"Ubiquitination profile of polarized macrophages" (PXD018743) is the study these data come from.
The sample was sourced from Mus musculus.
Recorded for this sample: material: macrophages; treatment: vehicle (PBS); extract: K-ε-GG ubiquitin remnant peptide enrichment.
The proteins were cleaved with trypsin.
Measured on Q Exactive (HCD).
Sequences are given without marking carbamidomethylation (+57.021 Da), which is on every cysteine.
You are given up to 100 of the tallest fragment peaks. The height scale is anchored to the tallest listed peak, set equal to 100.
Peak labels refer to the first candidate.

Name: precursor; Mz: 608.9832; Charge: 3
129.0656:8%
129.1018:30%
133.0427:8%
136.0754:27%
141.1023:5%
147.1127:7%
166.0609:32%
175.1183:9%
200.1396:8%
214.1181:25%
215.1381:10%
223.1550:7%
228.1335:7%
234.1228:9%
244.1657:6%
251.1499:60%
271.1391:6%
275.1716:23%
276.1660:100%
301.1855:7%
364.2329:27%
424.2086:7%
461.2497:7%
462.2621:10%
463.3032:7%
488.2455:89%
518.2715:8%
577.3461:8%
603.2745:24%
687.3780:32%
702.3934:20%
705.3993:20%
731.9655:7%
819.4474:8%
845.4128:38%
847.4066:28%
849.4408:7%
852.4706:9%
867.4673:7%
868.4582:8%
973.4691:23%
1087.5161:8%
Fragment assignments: y1 at 175.1183, y2 at 276.1660, y4 at 488.2455, y5 at 603.2745, y6 at 845.4128, y7 at 973.4691, b2 at 251.1499, b3 at 364.2329, b4 at 463.3032, b5 at 577.3461, b6 at 705.3993, b7 at 852.4706, a2 at 223.1550, int VN at 214.1181, int FQK(gg) at 518.2715
Possible sequences:
- IHLVNQFQK(gg)DPDTR | 99%
PTMs: a diglycine remnant of ubiquitin on K9
Precursor mass error: -0.0 ppm
Cleavages seen: 11 of 13
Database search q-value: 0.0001
Precursor neutral mass: 1823.928 Da
Stretches of unproven order: I1-H2, P11-D12